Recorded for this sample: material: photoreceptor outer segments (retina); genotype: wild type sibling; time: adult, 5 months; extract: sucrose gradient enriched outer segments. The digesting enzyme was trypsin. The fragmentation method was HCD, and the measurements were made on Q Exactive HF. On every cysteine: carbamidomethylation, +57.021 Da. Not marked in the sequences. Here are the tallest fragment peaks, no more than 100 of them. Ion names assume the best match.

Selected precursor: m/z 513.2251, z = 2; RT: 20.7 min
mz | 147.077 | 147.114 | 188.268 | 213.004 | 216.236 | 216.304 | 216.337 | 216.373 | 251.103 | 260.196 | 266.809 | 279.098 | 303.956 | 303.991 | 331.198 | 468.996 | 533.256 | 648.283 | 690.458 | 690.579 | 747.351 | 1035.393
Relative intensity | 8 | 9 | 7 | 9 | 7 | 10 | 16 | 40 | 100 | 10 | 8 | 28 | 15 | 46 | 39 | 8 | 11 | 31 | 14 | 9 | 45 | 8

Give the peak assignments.
ion	m/z
y1	147.114
y3	331.198
y5	533.256
y6	648.283
y7	747.351
b2	279.098
a2	251.103

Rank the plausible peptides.
#1 DYVDSDPSK (0.99)

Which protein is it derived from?
Macrophage-capping protein (scinla, A0JMJ1), residues 670 to 678.